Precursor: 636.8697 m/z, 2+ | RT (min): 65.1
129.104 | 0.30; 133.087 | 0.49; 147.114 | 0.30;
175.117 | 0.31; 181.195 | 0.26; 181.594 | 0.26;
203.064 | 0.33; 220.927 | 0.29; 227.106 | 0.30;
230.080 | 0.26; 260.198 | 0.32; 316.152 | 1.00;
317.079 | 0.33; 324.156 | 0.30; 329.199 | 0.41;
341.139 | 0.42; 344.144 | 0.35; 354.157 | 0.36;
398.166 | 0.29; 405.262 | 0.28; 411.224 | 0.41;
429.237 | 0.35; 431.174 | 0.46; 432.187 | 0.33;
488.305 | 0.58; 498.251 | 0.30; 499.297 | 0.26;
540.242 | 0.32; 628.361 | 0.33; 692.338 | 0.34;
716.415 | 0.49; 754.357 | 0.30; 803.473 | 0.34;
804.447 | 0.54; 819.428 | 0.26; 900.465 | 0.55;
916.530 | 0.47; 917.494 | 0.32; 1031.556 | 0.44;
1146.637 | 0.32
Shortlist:
1) KLDLSLDDLIK, very high
PTMs: none
Chemical formula: C57H101N13O19
Calculated monoisotopic mass: 1271.7337 Da
Precursor error: -6.9 ppm
Explained intensity: 29%
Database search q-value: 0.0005
Organism: Chlamydomonas reinhardtii
Neutral mass: 1271.725 Da
Interpreted peaks:
129.104 | 0.30 (?); 133.087 | 0.49 (?); 147.114 | 0.30 (y1);
175.117 | 0.31 (?); 181.195 | 0.26 (?); 181.594 | 0.26 (?);
203.064 | 0.33 (?); 220.927 | 0.29 (?); 227.106 | 0.30 (?);
230.080 | 0.26 (?); 260.198 | 0.32 (y2); 316.152 | 1.00 (?);
317.079 | 0.33 (?); 324.156 | 0.30 (?); 329.199 | 0.41 (?);
341.139 | 0.42 (?); 344.144 | 0.35 (int. LDD); 354.157 | 0.36 (?);
398.166 | 0.29 (?); 405.262 | 0.28 (?); 411.224 | 0.41 (?);
429.237 | 0.35 (?); 431.174 | 0.46 (int. SLDD); 432.187 | 0.33 (?);
488.305 | 0.58 (y4); 498.251 | 0.30 (?); 499.297 | 0.26 (?);
540.242 | 0.32 (?); 628.361 | 0.33 (precursor-NH3++); 692.338 | 0.34 (?);
716.415 | 0.49 (y6); 754.357 | 0.30 (?); 803.473 | 0.34 (?);
804.447 | 0.54 (?); 819.428 | 0.26 (?); 900.465 | 0.55 (b8);
916.530 | 0.47 (y8); 917.494 | 0.32 (?); 1031.556 | 0.44 (y9);
1146.637 | 0.32 (?)

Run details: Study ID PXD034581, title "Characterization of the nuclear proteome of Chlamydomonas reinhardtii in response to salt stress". Biological source: Chlamydomonas reinhardtii. Proteins were proteolysed with trypsin. Recorded on maXis.